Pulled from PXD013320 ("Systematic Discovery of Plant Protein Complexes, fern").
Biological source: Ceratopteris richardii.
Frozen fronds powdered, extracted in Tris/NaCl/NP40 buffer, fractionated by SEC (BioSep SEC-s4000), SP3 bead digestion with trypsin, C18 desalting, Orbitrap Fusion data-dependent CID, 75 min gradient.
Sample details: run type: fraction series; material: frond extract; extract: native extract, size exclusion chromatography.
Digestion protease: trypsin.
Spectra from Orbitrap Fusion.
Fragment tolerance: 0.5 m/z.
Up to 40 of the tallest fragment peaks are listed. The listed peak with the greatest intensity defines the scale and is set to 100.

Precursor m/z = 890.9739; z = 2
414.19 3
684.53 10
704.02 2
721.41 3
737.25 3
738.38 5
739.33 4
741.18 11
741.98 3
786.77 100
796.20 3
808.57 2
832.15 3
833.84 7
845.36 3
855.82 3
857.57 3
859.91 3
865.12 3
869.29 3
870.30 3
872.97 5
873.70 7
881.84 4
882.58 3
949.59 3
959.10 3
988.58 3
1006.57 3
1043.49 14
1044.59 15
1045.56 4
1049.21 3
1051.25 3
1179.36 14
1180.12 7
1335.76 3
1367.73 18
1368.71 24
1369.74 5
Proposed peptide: WNLPNLPNGTEVWIK (fairly confident, 90%)
Mods: none
Molecular formula: C84H125N21O22
Calculated monoisotopic mass: 1779.9308 Da
Mass error: +1.4 ppm
Backbone bonds with an ion: 6 of 14
Protein: D-cysteine desulfhydrase (KP509_01G039500, A0A8T2VFW4)
Residues: 69-83
Species: Ceratopteris richardii
Precursor neutral mass: 1779.933 Da
Order not shown by the fragments: W1-N2, P4-L6, P7-N8, T10-V12, W13-K15
Assigned peaks:
414.19 3 b3
684.53 10 y12^2
704.02 2 n/a
721.41 3 b6-NH3
737.25 3 n/a
738.38 5 b6
739.33 4 n/a
741.18 11 y13^2
741.98 3 n/a
786.77 100 n/a
796.20 3 n/a
808.57 2 n/a
832.15 3 n/a
833.84 7 n/a
845.36 3 n/a
855.82 3 n/a
857.57 3 n/a
859.91 3 n/a
865.12 3 n/a
869.29 3 n/a
870.30 3 n/a
872.97 5 n/a
873.70 7 n/a
881.84 4 n/a
882.58 3 n/a
949.59 3 b8
959.10 3 n/a
988.58 3 b9-H2O
1006.57 3 b9
1043.49 14 y9
1044.59 15 n/a
1045.56 4 n/a
1049.21 3 n/a
1051.25 3 n/a
1179.36 14 n/a
1180.12 7 n/a
1335.76 3 b12
1367.73 18 y12
1368.71 24 n/a
1369.74 5 n/a